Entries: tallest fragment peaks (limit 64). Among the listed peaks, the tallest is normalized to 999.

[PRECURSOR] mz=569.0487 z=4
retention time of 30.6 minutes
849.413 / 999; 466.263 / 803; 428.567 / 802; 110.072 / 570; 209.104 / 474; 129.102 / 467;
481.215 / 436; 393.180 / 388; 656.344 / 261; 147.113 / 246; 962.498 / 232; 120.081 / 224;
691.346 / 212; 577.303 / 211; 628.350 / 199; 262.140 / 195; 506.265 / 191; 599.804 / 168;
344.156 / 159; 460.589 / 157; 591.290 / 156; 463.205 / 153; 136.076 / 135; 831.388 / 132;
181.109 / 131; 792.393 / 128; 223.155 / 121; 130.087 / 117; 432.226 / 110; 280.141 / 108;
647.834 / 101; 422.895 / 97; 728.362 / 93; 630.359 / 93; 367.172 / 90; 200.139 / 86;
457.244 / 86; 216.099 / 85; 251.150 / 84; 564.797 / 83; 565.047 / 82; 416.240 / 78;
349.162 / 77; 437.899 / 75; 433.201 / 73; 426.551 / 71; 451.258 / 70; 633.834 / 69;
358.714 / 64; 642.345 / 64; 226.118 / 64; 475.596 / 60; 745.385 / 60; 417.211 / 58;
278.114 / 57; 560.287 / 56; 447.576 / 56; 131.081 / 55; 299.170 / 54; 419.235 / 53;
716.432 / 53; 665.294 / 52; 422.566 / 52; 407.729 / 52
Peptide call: HAASNPSKKYNILGTNAIMDK, high
Molecular formula: C98H161N29O31S | Calculated monoisotopic mass: 2272.1634 Da | Error: +1.0 ppm | Intensity explained: 62% | Protein match: Heterogeneous nuclear ribonucleoprotein U-like protein 1 (HNRNPUL1, Q9BUJ2) | Residues: 441-461 | Protein's organism: Homo sapiens | Residues the ladder does not order: H1-A2, P6-N11
Annotation:
imm H 110.072
y1-H2O 129.102
y1-NH3 130.087
imm Y 136.076
y1 147.113
a2 181.109
b2 209.104
internal TN 216.099
y2 262.140
internal YN 278.114
b3 280.141
internal NAI 299.170
internal AASN 344.156
b4-H2O 349.162
b4 367.172
y3 393.180
b12+++ 437.899
b5-H2O 463.205
b13+++ 475.596
b5 481.215
y4 506.265
p-NH3++++ 564.797
p-NH3++++ isotope 565.047
y5 577.303
b11-NH3++ 591.290
b11++ 599.804
b12-NH3++ 647.834
b12++ 656.344
y6 691.346
y7 792.393
y8 849.413
y9 962.498

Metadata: The sample was taken from Homo sapiens. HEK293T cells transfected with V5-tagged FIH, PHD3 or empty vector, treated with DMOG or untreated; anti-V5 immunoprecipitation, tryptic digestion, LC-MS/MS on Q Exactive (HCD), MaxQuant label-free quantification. Sample conditions: strain: HEK293T; medium: DMEM with 10% fetal calf serum and 2 mM glutamine; method: Q Exactive, HCD, label-free. Proteins were digested with trypsin. Tandem mass spectra were obtained by HCD.